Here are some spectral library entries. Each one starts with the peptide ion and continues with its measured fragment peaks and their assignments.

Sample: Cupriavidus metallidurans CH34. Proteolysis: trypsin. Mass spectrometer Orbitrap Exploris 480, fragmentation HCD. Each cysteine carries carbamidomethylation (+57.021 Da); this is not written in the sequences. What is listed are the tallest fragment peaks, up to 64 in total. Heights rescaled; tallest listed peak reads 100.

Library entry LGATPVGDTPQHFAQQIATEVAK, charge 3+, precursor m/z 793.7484
169.097	19
169.134	42 int(PV-CO)
171.113	100 b(2)+
172.072	11
173.092	27 int(AT)
175.119	21
187.071	25
197.128	36 int(PV)
200.140	13 y(2)-H2O+
212.103	21 int(GAT-H2O)
213.087	21
218.150	40 y(2)+
226.119	14 int(PQ)
230.113	20 int(GAT)
242.150	60 b(3)+
244.129	16
270.109	15
289.186	26
291.166	15
297.193	12
315.204	13 a(4)+
317.218	20 y(3)+
325.188	38 b(4)-H2O+
343.198	27 b(4)+
369.176	16 int(PVGD)
391.195	12
402.273	21
420.209	19
446.261	16 y(4)+
490.265	21
519.277	17
586.393	12
618.345	24 y(6)+
653.812	28
671.862	14 y(12)++
682.337	24
701.414	15
710.352	16
731.424	20 y(7)+
767.410	25
772.463	15
784.410	19 y(14)++
787.896	13
789.397	47
810.398	13
834.932	12 y(15)++
835.436	15 y(15)++ isotope
859.485	14 y(8)+
866.466	21
867.477	22
881.438	27 b(17)++
920.961	30 y(17)++
921.461	41 y(17)++ isotope
944.501	18
970.499	22 y(18)++
975.485	18
1019.017	45 y(19)++
1046.534	11
1058.579	31 y(10)+
1059.556	23
1146.556	16
1205.645	17 y(11)+
1332.635	14
1342.709	11 y(12)+
Est. probability: 99%

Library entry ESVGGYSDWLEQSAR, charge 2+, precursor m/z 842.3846
157.097	9 int(VG)
157.134	8
158.092	7 y(1)-NH3+
159.091	6 imm W
159.113	14 int(SV-CO)
171.076	12
171.113	6
175.119	32 y(1)+
181.060	10
185.127	8
187.107	7 int(SV)
189.087	13 a(2)+
193.096	16 int(GY-CO)
197.129	10
199.071	47 b(2)-H2O+
215.139	17 int(LE-CO)
216.096	8 int(QS)
217.081	28 b(2)+
221.093	12 int(GY)
227.102	10
243.135	11 int(LE)
246.154	8 y(2)+
252.132	8
270.145	8
280.129	11
283.140	9
298.139	29 b(3)-H2O+
300.158	7
313.115	10
326.172	12
333.187	24 y(3)+
349.188	7
355.161	15 b(4)-H2O+
384.190	9
397.207	7
400.258	6
412.183	21 b(5)-H2O+
442.270	6
461.245	34 y(4)+
484.290	8
512.236	11
573.260	9 y(5)-NH3+
583.274	18
590.290	52 y(5)+
643.354	23
696.360	6
703.373	49 y(6)+
716.350	8
815.401	10
816.404	11
871.452	14 y(7)-H2O+
889.452	72 y(7)+
942.473	9
1003.385	6
1004.482	45 y(8)+
1073.504	8 y(9)-H2O+
1089.566	7
1091.509	100 y(9)+
1202.682	6
1254.572	32 y(10)+
1311.603	38 y(11)+
1368.621	98 y(12)+
1442.687	7
1467.700	11 y(13)+
Est. probability: 99%